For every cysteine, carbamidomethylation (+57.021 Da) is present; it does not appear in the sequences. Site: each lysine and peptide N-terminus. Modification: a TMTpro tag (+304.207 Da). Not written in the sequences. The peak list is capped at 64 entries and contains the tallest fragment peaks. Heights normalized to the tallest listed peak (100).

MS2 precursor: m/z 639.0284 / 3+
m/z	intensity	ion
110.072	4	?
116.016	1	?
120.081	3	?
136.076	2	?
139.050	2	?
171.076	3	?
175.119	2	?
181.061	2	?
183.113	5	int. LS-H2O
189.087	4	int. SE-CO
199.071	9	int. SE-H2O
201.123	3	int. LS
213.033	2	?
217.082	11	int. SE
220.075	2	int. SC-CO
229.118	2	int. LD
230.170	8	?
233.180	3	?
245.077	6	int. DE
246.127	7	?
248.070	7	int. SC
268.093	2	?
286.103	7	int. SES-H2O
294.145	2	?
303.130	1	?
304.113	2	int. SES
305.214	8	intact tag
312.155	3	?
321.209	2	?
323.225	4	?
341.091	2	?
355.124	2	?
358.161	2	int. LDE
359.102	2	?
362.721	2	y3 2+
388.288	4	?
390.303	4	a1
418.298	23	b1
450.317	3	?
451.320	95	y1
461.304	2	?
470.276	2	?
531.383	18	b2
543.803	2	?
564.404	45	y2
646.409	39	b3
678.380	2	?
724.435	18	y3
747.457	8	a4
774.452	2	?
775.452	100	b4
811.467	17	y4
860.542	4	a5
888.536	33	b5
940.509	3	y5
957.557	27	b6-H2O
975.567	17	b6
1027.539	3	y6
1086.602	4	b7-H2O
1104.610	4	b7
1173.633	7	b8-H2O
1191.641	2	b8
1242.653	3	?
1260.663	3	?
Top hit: ILDELSESCIK
Confidence: 0.99
Formula: C71[13C]14H145N15[15N]4O27S
Calculated monoisotopic mass: 1914.0629 Da
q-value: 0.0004
From protein: von Willebrand factor (VWF, A0A9F2R5I8)
Measured neutral mass: 1914.063 Da

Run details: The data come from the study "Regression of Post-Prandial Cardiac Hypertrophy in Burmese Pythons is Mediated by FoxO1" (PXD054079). In terms of species, the sample is from Python bivittatus. Recorded for this sample: material: heart ventricle tissue; mixed: pooled feeding timepoints (TMT multiplex). Cleavage enzyme: trypsin. Instrument used: Q Exactive HF-X. Processing: isotope clusters collapsed and converted to charge 1; other peaks left as measured.